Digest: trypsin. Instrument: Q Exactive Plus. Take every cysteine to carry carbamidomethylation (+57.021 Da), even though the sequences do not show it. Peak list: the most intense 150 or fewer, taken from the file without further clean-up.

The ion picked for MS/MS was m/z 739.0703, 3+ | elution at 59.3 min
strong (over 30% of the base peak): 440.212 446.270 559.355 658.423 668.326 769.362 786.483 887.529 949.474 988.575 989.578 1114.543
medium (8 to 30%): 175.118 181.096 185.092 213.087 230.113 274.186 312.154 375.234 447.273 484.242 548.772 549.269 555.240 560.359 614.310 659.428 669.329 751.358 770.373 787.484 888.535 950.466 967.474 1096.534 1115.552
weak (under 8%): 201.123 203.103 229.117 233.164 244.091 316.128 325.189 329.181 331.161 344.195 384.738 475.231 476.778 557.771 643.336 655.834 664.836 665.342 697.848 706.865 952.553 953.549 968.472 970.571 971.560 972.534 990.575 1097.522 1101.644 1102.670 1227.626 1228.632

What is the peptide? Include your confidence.
1. DPVQDITPTFLTTQVLATVR, probability 98%

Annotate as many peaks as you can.
175.118: y1; 274.186: y2; 375.234: y3; 446.270: y4; 559.355: y5; 658.423: y6; 786.483: y7; 887.529: y8; 988.575: y9; 213.087: b2; 312.154: b3; 440.212: b4; 555.240: b5; 668.326: b6; 769.362: b7; 967.474: b9; 1114.543: b10; 1227.626: b11; 384.738: y7-H2O++; 970.571: y9-H2O; 971.560: y9-NH3; 751.358: b7-H2O; 1096.534: b10-H2O; 1097.522: b10-NH3; 185.092: a2; 201.123: internal TV; 203.103: internal TT; 229.117: internal DI; 230.113: internal TQ; 244.091: internal QD; 329.181: internal TQV; 331.161: internal TTQ; 447.273: y4 M+1; 560.359: y5 M+1; 659.428: y6 M+1; 669.329: b6 M+1; 787.484: y7 M+1; 888.535: y8 M+1; 968.472: b9 M+1; 989.578: y9 M+1; 990.575: y9 M+2; 1115.552: b10 M+1; 1228.632: b11 M+1

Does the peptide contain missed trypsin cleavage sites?
Missed cleavages: none.

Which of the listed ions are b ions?
b2, b3, b4, b5, b6, b7, b9, b10 and b11.

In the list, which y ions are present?
y1, y2, y3, y4, y5, y6, y7, y8 and y9.

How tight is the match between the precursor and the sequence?
The calculated value is m/z 739.0705, and the resulting error is -0.2 ppm.